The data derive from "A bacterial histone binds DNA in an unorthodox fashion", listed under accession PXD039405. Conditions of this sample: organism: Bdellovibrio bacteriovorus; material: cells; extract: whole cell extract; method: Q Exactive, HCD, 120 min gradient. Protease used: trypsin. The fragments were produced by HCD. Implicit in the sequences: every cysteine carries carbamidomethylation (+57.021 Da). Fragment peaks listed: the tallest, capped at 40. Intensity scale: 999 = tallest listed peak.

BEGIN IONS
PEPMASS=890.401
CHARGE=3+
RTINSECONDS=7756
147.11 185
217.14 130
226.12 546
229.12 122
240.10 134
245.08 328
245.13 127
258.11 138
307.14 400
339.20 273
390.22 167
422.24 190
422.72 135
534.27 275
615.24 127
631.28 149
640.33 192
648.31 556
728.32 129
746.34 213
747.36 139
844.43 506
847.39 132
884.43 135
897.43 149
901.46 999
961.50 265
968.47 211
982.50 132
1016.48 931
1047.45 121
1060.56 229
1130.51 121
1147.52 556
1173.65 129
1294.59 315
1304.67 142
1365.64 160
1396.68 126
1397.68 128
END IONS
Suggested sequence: EDYPQLTAEEQAFMDGPVNNLCK
Match probability: 99%
Close rivals: none close
Formula: C114H173N29O41S2; Explained intensity: 75%; Protein match: Acyl-coenzyme A dehydrogenase (B9G79_08260, A0A1Z3N7Y6); Measured neutral mass: 2668.181 Da
Peak annotations: 147.11 (y1) | 226.12 (int PQ) | 240.10 (int EQ-H2O) | 245.08 (b2) | 258.11 (int EQ) | 307.14 (y2) | 339.20 (int PQL) | 422.72 (y7²⁺) | 534.27 (y4) | 615.24 (b5-H2O) | 631.28 (y5-NH3) | 640.33 (int PQLTAE) | 648.31 (y5) | 728.32 (b6-H2O) | 746.34 (b6) | 747.36 (y13²⁺) | 844.43 (y7) | 847.39 (b7) | 884.43 (y8-NH3) | 901.46 (y8) | 1016.48 (y9) | 1147.52 (y10) | 1294.59 (y11) | 1365.64 (y12)